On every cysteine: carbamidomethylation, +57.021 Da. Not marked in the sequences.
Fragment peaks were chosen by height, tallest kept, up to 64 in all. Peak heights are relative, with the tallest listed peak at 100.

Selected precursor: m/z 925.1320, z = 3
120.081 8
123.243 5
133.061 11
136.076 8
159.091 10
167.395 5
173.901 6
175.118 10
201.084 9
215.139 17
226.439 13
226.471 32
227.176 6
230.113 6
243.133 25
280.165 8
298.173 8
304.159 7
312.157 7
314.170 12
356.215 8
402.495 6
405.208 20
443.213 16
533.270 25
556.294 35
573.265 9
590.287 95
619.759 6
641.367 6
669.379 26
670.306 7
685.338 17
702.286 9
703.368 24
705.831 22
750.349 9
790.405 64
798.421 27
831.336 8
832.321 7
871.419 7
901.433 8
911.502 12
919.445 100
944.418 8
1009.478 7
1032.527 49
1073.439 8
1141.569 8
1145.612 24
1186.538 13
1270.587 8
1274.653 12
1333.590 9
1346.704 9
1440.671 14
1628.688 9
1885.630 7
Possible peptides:
#1 IEAELLELDDESAAELLESIGQTER (confidence 0.90)
Modified residues: none
Formula: C117H193N29O48
Error: +6.8 ppm
Explained intensity: 67%
Backbone bonds with an ion: 18 of 24
Observed mass: 2772.374 Da
Order taken from the database: I1-E2, D9-A14
Assigned peaks: 175.12 (y1), 201.08 (internal EA), 215.14 (a2), 227.18 (internal LL), 230.11 (internal QT), 243.13 (b2), 304.16 (y2), 314.17 (b3), 356.22 (internal ELL), 405.21 (y3), 443.21 (b4), 533.27 (y4), 556.29 (b5), 573.27 (y5-NH3), 590.29 (y5), 669.38 (b6), 703.37 (y6), 790.41 (y7), 798.42 (b7), 901.43 (y8-H2O), 911.50 (b8), 919.45 (y8), 1032.53 (y9), 1145.61 (y10), 1274.65 (y11)

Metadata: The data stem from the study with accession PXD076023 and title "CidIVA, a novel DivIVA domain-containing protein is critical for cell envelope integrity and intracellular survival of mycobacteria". Sample conditions: organism: Mycobacterium smegmatis; material: cell lysate immunoprecipitate; treatment: anti-FLAG pull-down; time: 12 h growth. The digestion used trypsin. Fragmentation was carried out by HCD, with orbitrap as the instrument.